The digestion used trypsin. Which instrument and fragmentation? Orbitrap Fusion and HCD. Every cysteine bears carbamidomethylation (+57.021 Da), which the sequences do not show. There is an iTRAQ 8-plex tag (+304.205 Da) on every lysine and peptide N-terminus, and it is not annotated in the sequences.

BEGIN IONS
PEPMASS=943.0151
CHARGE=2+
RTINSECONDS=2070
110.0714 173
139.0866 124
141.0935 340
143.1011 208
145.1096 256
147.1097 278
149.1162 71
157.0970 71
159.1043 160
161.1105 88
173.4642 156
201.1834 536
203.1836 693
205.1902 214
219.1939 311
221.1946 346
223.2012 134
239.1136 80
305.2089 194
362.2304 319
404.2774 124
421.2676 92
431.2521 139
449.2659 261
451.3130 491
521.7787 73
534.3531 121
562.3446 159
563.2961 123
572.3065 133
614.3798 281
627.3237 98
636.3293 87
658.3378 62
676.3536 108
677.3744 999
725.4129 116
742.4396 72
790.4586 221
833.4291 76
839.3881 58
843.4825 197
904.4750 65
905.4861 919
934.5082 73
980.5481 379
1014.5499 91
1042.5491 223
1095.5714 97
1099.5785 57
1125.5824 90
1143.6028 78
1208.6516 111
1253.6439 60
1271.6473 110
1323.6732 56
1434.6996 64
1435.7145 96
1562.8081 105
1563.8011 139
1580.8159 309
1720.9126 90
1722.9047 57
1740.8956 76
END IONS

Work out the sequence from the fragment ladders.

The 2+ precursor ion, m/z 943.0151, has neutral mass 1884.016 Da.

y-ion ladder, read starting at the C-terminus, from H2O plus a proton (19.018):
y1 451.3130: +432.2952 = K(+304.21)
y2 614.3798: +163.0668 = Y
y3 742.4396: +128.0598 = Q
y4 843.4825: +101.0429 = T
y5 980.5481: +137.0656 = H
y6 1095.5714: +115.0233 = D
y7 1208.6516: +113.0802 = L/I
y8 1323.6732: +115.0216 = D
Final y -> MH+: 561.35 = a gap that fits R + T, after taking off the terminal +304.21 (order open)

b ladder, starting at 1.007 for a proton, read from the N-terminus:
b1 362.2304: +361.2231 = G with the terminal +304.21
b2 449.2659: +87.0355 = S
b3 562.3446: +113.0787 = L/I
b4 677.3744: +115.0298 = D
b5 790.4586: +113.0842 = L/I
b6 905.4861: +115.0275 = D
b7 1042.5491: +137.0630 = H
b8 1143.6028: +101.0537 = T
b9 1271.6473: +128.0445 = Q
b10 1434.6996: +163.0523 = Y
What remains between the final b ion and the whole peptide (MH+, less water)? 432.31 = K(+304.21)

Result: GSIDIDHTQYK, 1884.020 Da (calculated). The mass differences alone cannot distinguish L from I.

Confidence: 99%
Marked peaks: 451.3130 = y1, 614.3798 = y2, 742.4396 = y3, 843.4825 = y4, 980.5481 = y5, 1095.5714 = y6, 1208.6516 = y7, 1323.6732 = y8, 362.2304 = b1, 449.2659 = b2, 562.3446 = b3, 677.3744 = b4, 790.4586 = b5, 905.4861 = b6, 1042.5491 = b7, 521.7787 = b7(2+), 1143.6028 = b8, 572.3065 = b8(2+), 1271.6473 = b9, 636.3293 = b9(2+), 1434.6996 = b10, 725.4129 = y3-17, 431.2521 = b2-18, 1125.5824 = b8-18, 563.2961 = b8-18(2+), 1253.6439 = b9-18, 627.3237 = b9-18(2+), 421.2676 = a2, 534.3531 = a3, 1014.5499 = a7, 934.5082 = precursor-17(2+), 239.1136 = int HT, 110.0714 = imm. H, 1435.7145 = b10 M+1